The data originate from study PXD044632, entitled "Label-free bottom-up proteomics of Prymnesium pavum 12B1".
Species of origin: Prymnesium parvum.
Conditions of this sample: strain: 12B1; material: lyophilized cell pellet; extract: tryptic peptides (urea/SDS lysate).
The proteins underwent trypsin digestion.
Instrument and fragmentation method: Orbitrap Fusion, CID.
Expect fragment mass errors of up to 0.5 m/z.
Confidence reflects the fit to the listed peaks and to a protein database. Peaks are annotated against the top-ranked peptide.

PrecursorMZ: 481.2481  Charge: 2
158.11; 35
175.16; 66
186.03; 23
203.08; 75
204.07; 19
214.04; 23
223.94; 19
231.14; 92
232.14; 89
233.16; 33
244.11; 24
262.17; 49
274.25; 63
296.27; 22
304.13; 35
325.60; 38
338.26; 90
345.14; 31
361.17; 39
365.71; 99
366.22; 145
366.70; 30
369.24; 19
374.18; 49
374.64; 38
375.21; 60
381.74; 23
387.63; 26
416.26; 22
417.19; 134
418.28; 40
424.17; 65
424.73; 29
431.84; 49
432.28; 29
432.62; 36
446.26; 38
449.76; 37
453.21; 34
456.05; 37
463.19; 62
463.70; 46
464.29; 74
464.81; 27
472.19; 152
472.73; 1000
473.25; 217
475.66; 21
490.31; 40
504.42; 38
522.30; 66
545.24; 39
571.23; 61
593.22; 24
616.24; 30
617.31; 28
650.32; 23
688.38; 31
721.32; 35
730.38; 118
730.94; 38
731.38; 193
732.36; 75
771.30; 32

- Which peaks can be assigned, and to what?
  345.14 b4; 416.26 b5; 417.19 y4; 418.28 y4 M+1; 472.73 precursor-H2O++; 545.24 b6; 616.24 b7; 688.38 y7

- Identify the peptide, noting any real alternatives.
  DASAAEAAKK
Estimated confidence: 0.95

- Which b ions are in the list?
  b4, b5, b6 and b7.

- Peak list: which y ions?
  y4 and y7.